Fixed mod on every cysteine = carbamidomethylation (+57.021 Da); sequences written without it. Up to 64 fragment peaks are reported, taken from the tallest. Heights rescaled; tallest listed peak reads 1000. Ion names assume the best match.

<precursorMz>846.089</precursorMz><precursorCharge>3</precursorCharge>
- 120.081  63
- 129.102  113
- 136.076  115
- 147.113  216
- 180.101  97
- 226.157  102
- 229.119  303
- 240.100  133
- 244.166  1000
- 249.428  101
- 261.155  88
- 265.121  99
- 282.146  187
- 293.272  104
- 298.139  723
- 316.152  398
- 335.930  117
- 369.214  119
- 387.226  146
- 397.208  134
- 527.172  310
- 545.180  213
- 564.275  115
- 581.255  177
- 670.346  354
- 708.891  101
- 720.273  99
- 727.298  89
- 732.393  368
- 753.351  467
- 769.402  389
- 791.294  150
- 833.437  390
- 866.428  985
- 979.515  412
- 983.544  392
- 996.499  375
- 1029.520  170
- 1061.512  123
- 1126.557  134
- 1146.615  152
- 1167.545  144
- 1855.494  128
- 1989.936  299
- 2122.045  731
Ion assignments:
mz,ion
147.113,y1
244.166,y2
732.393,y8
833.437,y9
996.499,y10
2122.045,y21
1061.512,y21(2+)
229.119,b2
316.152,b3
1167.545,b12
129.102,y1-H2O
226.157,y2-H2O
1029.520,y21-CH4SO(2+)
298.139,b3-H2O
397.208,b4-H2O
265.121,YT internal
282.146,PPS internal
581.255,PPSPSD internal
136.076,imm. Y
Plausible peptides:
  IDSVPPSPSDTAIIM(ox)YTSGSTGVPK | very likely
Calculated mass: 2535.2414 Da | Share of listed intensity explained: 50% | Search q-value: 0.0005 | Precursor neutral mass: 2535.245 Da

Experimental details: Organisms in this study: Spodoptera frugiperda and Trichoplusia ni. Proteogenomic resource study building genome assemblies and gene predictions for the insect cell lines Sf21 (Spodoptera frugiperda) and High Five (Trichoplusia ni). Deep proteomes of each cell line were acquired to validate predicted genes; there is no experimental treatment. Cleavage enzyme: trypsin. Processing: isotope clusters collapsed and converted to charge 1; other peaks left as measured.